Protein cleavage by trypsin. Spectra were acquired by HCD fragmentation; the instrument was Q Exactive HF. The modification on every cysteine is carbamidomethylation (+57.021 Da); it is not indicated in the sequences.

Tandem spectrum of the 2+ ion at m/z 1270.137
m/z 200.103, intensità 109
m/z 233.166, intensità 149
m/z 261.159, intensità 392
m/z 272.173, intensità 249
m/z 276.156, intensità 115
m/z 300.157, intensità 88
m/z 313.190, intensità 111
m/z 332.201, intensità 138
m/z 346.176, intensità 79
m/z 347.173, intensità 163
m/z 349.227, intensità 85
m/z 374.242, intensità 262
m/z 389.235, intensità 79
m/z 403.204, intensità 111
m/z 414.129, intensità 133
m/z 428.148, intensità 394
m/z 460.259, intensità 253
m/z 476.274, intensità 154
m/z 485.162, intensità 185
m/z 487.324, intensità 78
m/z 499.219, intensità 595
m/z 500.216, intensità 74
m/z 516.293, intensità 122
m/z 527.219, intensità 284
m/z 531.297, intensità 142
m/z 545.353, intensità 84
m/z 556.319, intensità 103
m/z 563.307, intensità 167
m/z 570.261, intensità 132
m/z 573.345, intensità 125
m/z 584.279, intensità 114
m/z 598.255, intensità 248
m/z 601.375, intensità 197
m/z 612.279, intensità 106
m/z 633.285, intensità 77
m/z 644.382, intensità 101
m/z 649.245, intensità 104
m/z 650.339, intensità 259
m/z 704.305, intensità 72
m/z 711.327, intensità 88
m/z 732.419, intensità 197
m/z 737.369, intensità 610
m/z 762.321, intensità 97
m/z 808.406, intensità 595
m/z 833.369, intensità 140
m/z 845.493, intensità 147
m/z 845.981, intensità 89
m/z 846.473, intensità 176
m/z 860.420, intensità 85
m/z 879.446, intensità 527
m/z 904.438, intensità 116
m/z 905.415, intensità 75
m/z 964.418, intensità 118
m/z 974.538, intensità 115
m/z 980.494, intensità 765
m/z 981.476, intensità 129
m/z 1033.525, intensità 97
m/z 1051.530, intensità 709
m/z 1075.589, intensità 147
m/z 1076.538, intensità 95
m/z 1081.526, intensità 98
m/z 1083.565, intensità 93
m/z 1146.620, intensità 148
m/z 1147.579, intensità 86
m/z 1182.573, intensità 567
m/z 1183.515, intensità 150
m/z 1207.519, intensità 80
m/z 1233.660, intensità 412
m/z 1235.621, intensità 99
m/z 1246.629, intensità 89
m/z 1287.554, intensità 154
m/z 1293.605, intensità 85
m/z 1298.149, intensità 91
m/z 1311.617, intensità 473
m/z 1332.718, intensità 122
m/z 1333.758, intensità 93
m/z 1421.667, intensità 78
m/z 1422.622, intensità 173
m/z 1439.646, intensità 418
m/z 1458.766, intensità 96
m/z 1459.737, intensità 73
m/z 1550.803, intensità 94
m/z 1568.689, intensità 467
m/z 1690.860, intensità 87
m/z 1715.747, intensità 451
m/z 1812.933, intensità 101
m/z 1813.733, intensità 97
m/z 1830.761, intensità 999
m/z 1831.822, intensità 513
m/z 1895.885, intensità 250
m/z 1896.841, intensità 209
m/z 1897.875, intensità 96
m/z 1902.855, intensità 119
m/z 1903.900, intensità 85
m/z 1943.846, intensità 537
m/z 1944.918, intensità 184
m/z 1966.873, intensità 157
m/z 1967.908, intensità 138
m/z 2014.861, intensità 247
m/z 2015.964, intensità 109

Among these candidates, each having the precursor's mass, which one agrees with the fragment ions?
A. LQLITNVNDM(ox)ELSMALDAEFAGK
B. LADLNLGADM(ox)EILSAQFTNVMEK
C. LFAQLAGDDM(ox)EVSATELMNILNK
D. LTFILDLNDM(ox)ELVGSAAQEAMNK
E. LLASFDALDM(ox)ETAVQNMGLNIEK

Option C: LFAQLAGDDM(ox)EVSATELMNILNK. The b and y ions that match come to 0 for A, 2 for B, 18 for C, 1 for D and 2 for E.

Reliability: very strong, 99%
Assigned peaks:
- a2, 233.166
- b2, 261.159
- b3, 332.201
- y3, 374.242
- b4, 460.259
- y4, 487.324
- b5-NH3, 556.319
- b5, 573.345
- y5, 601.375
- b6, 644.382
- y6, 732.419
- y7, 845.493
- y8, 974.538
- y9, 1075.589
- y10, 1146.620
- b11, 1207.519
- y11, 1233.660
- y12, 1332.718
- y17, 1895.885
- y18, 1966.873